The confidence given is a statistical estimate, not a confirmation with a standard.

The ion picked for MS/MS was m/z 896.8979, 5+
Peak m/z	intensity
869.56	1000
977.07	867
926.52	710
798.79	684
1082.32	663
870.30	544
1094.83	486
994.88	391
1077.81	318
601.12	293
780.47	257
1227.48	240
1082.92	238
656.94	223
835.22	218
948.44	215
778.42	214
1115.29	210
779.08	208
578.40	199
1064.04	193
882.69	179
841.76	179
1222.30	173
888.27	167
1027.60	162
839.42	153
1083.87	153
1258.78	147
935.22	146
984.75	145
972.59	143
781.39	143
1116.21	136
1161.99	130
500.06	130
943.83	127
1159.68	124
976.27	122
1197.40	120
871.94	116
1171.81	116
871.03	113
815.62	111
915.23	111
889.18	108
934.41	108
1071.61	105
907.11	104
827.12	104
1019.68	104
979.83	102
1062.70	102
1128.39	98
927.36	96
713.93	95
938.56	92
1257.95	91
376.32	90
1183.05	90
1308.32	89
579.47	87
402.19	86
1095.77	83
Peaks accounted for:
| m/z | ion |
|---|---|
| 376.32 | y1 +K(tmt) |
| 578.40 | y3 +AM |
| 656.94 | y10++ |
| 1115.29 | y17++ |
| 1171.81 | y18++ +I |
| 1222.30 | y19++ +T |
| 1257.95 | y20++ +A |
| 500.06 | b5++ |
| 601.12 | b7++ +TT |
| 713.93 | b9++ +PE |
| 778.42 | b10++ +E |
| 835.22 | b11++ +I |
| 870.30 | b12++ +A |
| 1019.68 | b15++ +QVA |
| 1094.83 | b25+++ |
| 1071.61 | y16++ or a6 |
| 579.47 | y3 isotope |
Rank 1: (tmt)-QSK(tmt)PVTTPEEIAQVATISANGDK(tmt)DIGNIISDAMK(tmt) and a sodium ion in place of a proton (+21.982 Da), position not fixed by the fragments - 0.90
From protein: 60 kDa heat shock protein, mitochondrial (Hspd1, P63038); Protein's organism: Mus musculus

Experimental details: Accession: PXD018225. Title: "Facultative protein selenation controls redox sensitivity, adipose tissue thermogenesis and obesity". The sample was prepared from Mus musculus. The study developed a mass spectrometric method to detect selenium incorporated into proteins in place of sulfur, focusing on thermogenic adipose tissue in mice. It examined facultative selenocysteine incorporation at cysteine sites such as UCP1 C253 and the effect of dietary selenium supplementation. Digestion enzyme: trypsin. Note that the data were acquired on LTQ Orbitrap Velos with CID fragmentation. Low-resolution MS/MS; allow 0.5 m/z on fragment masses.